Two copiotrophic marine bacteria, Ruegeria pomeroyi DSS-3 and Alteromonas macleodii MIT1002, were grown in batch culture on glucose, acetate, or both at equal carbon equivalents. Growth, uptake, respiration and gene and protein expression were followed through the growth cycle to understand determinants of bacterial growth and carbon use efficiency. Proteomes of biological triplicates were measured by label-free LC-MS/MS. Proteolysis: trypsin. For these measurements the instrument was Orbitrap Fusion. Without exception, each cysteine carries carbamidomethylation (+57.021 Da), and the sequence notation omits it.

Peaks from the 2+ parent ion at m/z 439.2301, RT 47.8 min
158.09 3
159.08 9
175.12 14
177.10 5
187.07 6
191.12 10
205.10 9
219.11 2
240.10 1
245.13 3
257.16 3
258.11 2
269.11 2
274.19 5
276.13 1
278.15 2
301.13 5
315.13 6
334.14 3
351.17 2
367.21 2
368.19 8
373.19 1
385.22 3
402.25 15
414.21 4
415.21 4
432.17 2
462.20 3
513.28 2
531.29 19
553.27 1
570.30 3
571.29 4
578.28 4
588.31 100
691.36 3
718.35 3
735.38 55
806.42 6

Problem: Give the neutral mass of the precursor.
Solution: A neutral mass of 876.446 Da follows from (m/z − 1.00728) × 2.

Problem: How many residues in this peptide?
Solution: Its length is 8 residues.

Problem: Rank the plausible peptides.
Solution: AAFGEQVR
Reliability: 99%

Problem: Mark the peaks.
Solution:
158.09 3 y1-NH3
159.08 9 internal-GE-CO
175.12 14 y1
177.10 5 internal-FG-CO
187.07 6 internal-GE
191.12 10 internal-AF-CO
205.10 9 internal-FG
219.11 2 internal-AF
240.10 1 internal-EQ-H2O
245.13 3 none
257.16 3 y2-NH3
258.11 2 internal-EQ
269.11 2 none
274.19 5 y2
276.13 1 internal-AFG
278.15 2 none
301.13 5 none
315.13 6 internal-GEQ
334.14 3 internal-FGE
351.17 2 none
367.21 2 none
368.19 8 y6^2
373.19 1 none
385.22 3 y3-NH3
402.25 15 y3
414.21 4 none
415.21 4 none
432.17 2 none
462.20 3 internal-FGEQ
513.28 2 y4-H2O
531.29 19 y4
553.27 1 none
570.30 3 y5-H2O
571.29 4 y5-NH3
578.28 4 none
588.31 100 y5
691.36 3 none
718.35 3 y6-NH3
735.38 55 y6
806.42 6 y7

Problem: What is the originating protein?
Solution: 27 kDa outer membrane protein, putative (SPO2591, Q5LQA2, Ruegeria pomeroyi), residues 34 to 41.